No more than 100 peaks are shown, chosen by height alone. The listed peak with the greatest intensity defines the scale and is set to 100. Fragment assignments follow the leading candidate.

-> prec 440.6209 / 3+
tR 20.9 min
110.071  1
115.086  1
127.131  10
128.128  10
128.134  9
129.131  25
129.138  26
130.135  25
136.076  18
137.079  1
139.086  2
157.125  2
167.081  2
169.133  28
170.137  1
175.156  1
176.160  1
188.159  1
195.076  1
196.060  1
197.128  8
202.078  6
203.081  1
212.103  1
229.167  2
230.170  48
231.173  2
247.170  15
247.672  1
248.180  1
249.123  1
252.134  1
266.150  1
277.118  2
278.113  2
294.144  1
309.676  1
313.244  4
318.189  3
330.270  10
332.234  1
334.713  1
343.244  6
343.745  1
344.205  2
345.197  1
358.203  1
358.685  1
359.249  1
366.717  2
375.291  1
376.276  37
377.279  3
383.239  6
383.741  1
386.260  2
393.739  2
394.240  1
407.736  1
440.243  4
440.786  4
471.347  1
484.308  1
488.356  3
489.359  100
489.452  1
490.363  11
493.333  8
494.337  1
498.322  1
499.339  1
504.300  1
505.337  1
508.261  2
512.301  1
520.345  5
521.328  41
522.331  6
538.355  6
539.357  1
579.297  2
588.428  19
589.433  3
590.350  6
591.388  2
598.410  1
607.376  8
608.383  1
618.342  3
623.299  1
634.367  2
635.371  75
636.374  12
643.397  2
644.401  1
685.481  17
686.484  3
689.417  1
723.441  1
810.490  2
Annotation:
376.28	y1+ +K(tmt)
489.36	y2+ +L
588.43	y3+ +V
685.48	y4+ +P
343.24	y4++
229.17	y4+++
521.33	b2+ +K(tmt)Y
635.37	b3+ +N
318.19	b3++
366.72	b4++ +P
359.25	y1-NH3+
471.35	y2-H2O+
504.30	b2-NH3+
618.34	b3-NH3+
309.68	b3-NH3++
358.20	b4-NH3++
407.74	b5-NH3++
330.27	a1+
493.33	a2+
607.38	a3+
169.13	PV-CO internal
197.13	PV internal
212.10	NP internal
278.11	YN internal
136.08	immonium Y
230.17	intact tag
127.13	reporter ion
128.13	reporter ion
128.13	reporter ion
129.13	reporter ion
129.14	reporter ion
130.14	reporter ion
137.08	immonium Y 13C
170.14	PV-CO internal 13C
231.17	intact tag 13C
343.75	y4++ 13C
377.28	y1+ 13C
490.36	y2+ 13C
494.34	a2+ 13C
522.33	b2+ 13C
589.43	y3+ 13C
608.38	a3+ 13C
636.37	b3+ 13C
686.48	y4+ 13C
First choice: K(tmt)YNPVLK(tmt)
Est. probability: 75%
Alternative assignments: another sequence or form (25%)
Measured neutral mass: 1318.841 Da

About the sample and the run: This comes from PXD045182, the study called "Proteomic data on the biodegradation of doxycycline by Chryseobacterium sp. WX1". The specimen is from Chryseobacterium sp. P567. Recorded for this sample: strain: WX1; material: cells; time: 24 h; medium: doxycycline degradation medium. The protease here was trypsin. Acquired on Orbitrap Exploris 480 with HCD.